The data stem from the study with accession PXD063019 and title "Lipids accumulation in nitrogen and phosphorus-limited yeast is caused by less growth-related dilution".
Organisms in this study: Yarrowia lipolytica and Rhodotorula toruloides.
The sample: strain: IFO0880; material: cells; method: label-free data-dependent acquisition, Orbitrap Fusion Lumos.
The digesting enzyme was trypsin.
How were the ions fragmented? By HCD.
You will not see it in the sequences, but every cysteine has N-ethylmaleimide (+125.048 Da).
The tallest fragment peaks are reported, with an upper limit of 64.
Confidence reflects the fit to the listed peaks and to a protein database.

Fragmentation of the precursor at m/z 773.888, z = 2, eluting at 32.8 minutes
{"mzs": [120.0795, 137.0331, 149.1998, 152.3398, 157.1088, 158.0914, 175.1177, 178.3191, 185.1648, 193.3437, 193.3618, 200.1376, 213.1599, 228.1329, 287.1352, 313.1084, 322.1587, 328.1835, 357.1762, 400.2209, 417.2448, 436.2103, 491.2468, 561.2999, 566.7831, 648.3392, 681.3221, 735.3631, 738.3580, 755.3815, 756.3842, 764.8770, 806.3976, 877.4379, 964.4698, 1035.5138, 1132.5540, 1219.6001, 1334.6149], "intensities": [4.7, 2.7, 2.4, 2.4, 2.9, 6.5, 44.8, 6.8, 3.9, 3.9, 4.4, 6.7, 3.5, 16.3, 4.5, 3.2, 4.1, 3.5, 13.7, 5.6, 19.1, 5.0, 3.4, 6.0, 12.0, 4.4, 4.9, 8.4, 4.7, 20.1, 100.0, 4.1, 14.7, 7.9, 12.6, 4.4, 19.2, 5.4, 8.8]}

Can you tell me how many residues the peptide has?
16 residues long.

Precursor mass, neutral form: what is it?
First m/z − 1.00728, then × 2: 1545.761 Da.

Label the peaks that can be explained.
175.1177: y1 +R | 561.2999: y5 | 648.3392: y6 +S | 735.3631: y7 +S | 806.3976: y8 +A | 877.4379: y9 +A | 964.4698: y10 +S | 1035.5138: y11 +A | 1132.5540: y12 +P | 566.7831: y12^2 | 1219.6001: y13 +S | 1334.6149: y14 +D | 213.1599: b2 +VL | 328.1835: b3 +D | 157.1088: y1-H2O | 158.0914: y1-NH3 | 185.1648: a2 | 764.8770: precursor-H2O^2

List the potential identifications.
#1 VLDSPASAASSPTTSR (confident, 99%)